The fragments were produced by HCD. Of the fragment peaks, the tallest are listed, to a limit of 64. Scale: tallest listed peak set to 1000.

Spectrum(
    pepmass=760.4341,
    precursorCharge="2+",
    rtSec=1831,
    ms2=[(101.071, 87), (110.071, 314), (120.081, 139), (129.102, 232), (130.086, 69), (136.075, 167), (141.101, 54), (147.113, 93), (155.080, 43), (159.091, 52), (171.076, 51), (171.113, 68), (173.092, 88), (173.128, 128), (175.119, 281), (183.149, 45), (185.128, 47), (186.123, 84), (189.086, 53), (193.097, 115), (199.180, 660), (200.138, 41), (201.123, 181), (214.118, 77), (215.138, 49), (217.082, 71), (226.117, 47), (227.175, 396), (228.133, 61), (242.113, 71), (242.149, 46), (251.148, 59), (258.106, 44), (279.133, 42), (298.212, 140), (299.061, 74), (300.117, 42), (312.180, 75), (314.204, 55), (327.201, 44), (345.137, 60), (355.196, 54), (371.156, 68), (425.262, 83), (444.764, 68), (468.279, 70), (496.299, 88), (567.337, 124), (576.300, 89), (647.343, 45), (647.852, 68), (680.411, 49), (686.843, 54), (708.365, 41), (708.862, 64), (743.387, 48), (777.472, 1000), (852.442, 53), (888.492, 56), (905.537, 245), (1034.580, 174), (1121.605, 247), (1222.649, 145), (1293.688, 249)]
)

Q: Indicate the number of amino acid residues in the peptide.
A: 14 residues.

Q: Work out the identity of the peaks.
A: 175.119 -> y1 | 312.180 -> y2 | 425.262 -> y3 | 496.299 -> y4 | 567.337 -> y5 | 680.411 -> y6 | 777.472 -> y7 | 905.537 -> y8 | 1034.580 -> y9 | 1121.605 -> y10 | 1222.649 -> y11 | 1293.688 -> y12 | 647.343 -> y12^2 | 227.175 -> b2 | 298.212 -> b3 | 743.387 -> b7 | 468.279 -> b5-H2O | 199.180 -> a2 | 155.080 -> internal-AT-H2O | 171.076 -> internal-TS-H2O | 173.092 -> internal-AT | 185.128 -> internal-IA | 189.086 -> internal-TS | 217.082 -> internal-SE | 226.117 -> internal-QP | 251.148 -> internal-LH | 258.106 -> internal-EQ | 345.137 -> internal-SEQ | 101.071 -> imm(Q) | 110.071 -> imm(H)

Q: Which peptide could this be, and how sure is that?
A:
1) LIATSEQPIAALHR [99%]